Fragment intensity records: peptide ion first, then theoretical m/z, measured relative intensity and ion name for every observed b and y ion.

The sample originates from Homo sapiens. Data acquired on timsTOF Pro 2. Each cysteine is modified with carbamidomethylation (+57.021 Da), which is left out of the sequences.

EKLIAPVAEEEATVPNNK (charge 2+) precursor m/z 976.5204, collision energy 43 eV
  m=371.229 i=627 <b3>
  m=375.199 i=839 <y3>
  m=472.251 i=775 <y4>
  m=484.313 i=751 <b4>
  m=555.350 i=999 <b5>
  m=571.320 i=585 <y5>
  m=672.367 i=579 <y6>
  m=1001.490 i=420 <y9>
  m=1080.594 i=633 <b10>
  m=1130.532 i=768 <y10>
  m=1381.721 i=296 <b13>
  m=1468.728 i=703 <y14>
  m=1480.789 i=426 <b14>

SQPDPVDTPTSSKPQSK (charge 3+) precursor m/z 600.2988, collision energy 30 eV
  m=234.145 i=211 <y2>
  m=381.211 i=249 <y7++>
  m=459.256 i=245 <y4>
  m=480.261 i=270 <y9++>
  m=530.785 i=282 <y10++>
  m=637.833 i=200 <y12++>
  m=674.383 i=178 <y6>
  m=686.359 i=315 <y13++>
  m=743.873 i=190 <y14++>
  m=761.415 i=173 <y7>
  m=783.376 i=242 <b15++>
  m=792.399 i=999 <y15++>
  m=862.463 i=80 <y8>
  m=959.516 i=192 <y9>
  m=1060.563 i=112 <y10>
  m=1175.590 i=261 <y11>

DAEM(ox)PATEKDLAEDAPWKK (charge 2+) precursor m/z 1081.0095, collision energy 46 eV
  m=629.377 i=788 <y5>
  m=744.404 i=999 <y6>
  m=1172.595 i=74 <y10>
  m=1288.573 i=422 <b12>
  m=1530.780 i=807 <y13>

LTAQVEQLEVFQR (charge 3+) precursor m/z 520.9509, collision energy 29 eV
  m=215.139 i=596 <b2>
  m=303.178 i=691 <y2>
  m=396.224 i=655 <y6++>
  m=414.235 i=404 <b4>
  m=450.246 i=527 <y3>
  m=513.303 i=599 <b5>
  m=549.314 i=907 <y4>
  m=642.346 i=599 <b6>
  m=678.357 i=999 <y5>
  m=770.404 i=539 <b7>
  m=791.441 i=384 <y6>
  m=919.500 i=639 <y7>
  m=1012.531 i=256 <b9>
  m=1048.542 i=300 <y8>
  m=1147.611 i=276 <y9>

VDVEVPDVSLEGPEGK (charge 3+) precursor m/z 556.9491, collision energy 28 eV
  m=215.103 i=287 <b2>
  m=314.171 i=281 <b3>
  m=333.177 i=393 <y3>
  m=365.193 i=423 <y7++>
  m=408.709 i=500 <y8++>
  m=430.230 i=157 <y4>
  m=443.214 i=599 <b4>
  m=458.243 i=396 <y9++>
  m=487.251 i=474 <y5>
  m=542.282 i=512 <b5>
  m=564.283 i=464 <y11++>
  m=613.817 i=259 <y12++>
  m=616.294 i=999 <y6>
  m=639.335 i=228 <b6>
  m=729.378 i=264 <y7>
  m=754.362 i=609 <b7>
  m=816.410 i=692 <y8>
  m=853.430 i=639 <b8>
  m=915.478 i=56 <y9>
  m=940.462 i=30 <b9>
  m=1030.505 i=312 <y10>
  m=1127.558 i=266 <y11>

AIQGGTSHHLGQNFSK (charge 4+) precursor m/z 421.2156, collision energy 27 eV
  m=465.743 i=156 <y8++>
  m=495.256 i=547 <y4>
  m=530.270 i=619 <b11++>
  m=534.273 i=915 <y9++>
  m=615.310 i=999 <b7>
  m=623.315 i=647 <y5>
  m=656.823 i=904 <y12++>
  m=680.336 i=681 <y6>
  m=752.369 i=865 <b8>
  m=793.420 i=664 <y7>
  m=889.427 i=631 <b9>
  m=930.479 i=625 <y8>

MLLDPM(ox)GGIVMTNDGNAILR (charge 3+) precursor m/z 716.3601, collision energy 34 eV
  m=401.287 i=260 <y3>
  m=473.243 i=572 <b4>
  m=487.257 i=62 <y9++>
  m=643.389 i=270 <y6>
  m=658.853 i=926 <y12++>
  m=717.331 i=978 <b6>
  m=758.416 i=291 <y7>
  m=837.919 i=515 <y16++>
  m=872.458 i=546 <y8>
  m=944.458 i=999 <b9>
  m=973.506 i=515 <y9>

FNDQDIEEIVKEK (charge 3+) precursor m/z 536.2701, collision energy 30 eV
  m=308.705 i=589 <y5++>
  m=377.146 i=174 <b3>
  m=404.250 i=463 <y3>
  m=503.319 i=483 <y4>
  m=551.803 i=975 <y9++>
  m=615.832 i=599 <y10++>
  m=616.403 i=565 <y5>
  m=620.231 i=502 <b5>
  m=673.346 i=999 <y11++>
  m=730.367 i=816 <y12++>
  m=730.849 i=622 <b12++>
  m=733.315 i=391 <b6>
  m=745.445 i=473 <y6>
  m=862.358 i=391 <b7>
  m=874.488 i=661 <y7>
  m=987.572 i=497 <y8>
  m=1102.599 i=521 <y9>

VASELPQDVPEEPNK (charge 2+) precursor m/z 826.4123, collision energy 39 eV
  m=261.156 i=856 <y2>
  m=358.208 i=806 <y3>
  m=387.187 i=46 <b4>
  m=487.251 i=879 <y4>
  m=500.271 i=498 <b5>
  m=597.324 i=363 <b6>
  m=713.346 i=999 <y6>
  m=812.415 i=316 <y7>
  m=840.410 i=305 <b8>
  m=927.442 i=328 <y8>
  m=939.478 i=478 <b9>
  m=1055.500 i=347 <y9>
  m=1152.553 i=586 <y10>
  m=1165.573 i=274 <b11>
  m=1265.637 i=305 <y11>
  m=1294.616 i=224 <b12>
  m=1481.712 i=150 <y13>

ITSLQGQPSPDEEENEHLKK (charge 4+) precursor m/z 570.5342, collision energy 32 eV
  m=415.255 i=440 <b4>
  m=525.351 i=383 <y4>
  m=543.314 i=709 <b5>
  m=600.335 i=387 <b6>
  m=684.326 i=999 <y11++>
  m=727.842 i=471 <y12++>
  m=728.394 i=405 <b7>
  m=768.436 i=590 <y6>
  m=776.368 i=563 <y13++>
  m=897.479 i=330 <y7>
  m=1270.591 i=392 <y10>

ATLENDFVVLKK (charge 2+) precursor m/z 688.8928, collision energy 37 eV
  m=275.208 i=650 <y2>
  m=388.292 i=999 <y3>
  m=415.219 i=145 <b4>
  m=487.360 i=596 <y4>
  m=529.262 i=833 <b5>
  m=733.497 i=639 <y6>
  m=848.524 i=983 <y7>
  m=962.567 i=677 <y8>
  m=1091.609 i=521 <y9>
  m=1102.578 i=210 <b10>
  m=1204.694 i=424 <y10>

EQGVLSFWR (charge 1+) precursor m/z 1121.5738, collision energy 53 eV
  m=258.108 i=999 <b2>
  m=361.198 i=966 <y2>
  m=414.198 i=140 <b4>
  m=708.383 i=713 <y5>
  m=947.462 i=606 <b8>

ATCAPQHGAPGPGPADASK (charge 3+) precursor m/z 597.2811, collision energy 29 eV
  m=234.145 i=68 <y2>
  m=305.182 i=104 <y3>
  m=333.123 i=67 <b3>
  m=371.690 i=387 <y8++>
  m=383.669 i=105 <b7++>
  m=400.201 i=176 <y9++>
  m=404.160 i=107 <b4>
  m=412.179 i=84 <b8++>
  m=420.209 i=86 <y4>
  m=447.698 i=243 <b9++>
  m=448.727 i=999 <y10++>
  m=484.246 i=121 <y11++>
  m=491.246 i=205 <y5>
  m=496.224 i=76 <b10++>
  m=524.735 i=196 <b11++>
  m=573.261 i=79 <b12++>
  m=581.286 i=187 <y13++>
  m=588.299 i=334 <y6>
  m=601.772 i=137 <b13++>
  m=629.271 i=54 <b6>
  m=645.315 i=237 <y14++>
  m=645.320 i=347 <y7>
  m=650.299 i=83 <b14++>
  m=693.842 i=960 <y15++>
  m=729.360 i=995 <y16++>
  m=742.373 i=490 <y8>
  m=766.330 i=86 <b7>
  m=799.394 i=516 <y9>
  m=809.376 i=942 <y17++>
  m=823.352 i=134 <b8>
  m=859.899 i=159 <y18++>
  m=894.389 i=722 <b9>
  m=896.447 i=547 <y10>
  m=967.484 i=90 <y11>
  m=991.441 i=126 <b10>
  m=1024.506 i=100 <y12>
  m=1048.463 i=49 <b11>
  m=1161.565 i=46 <y13>
  m=1202.537 i=56 <b13>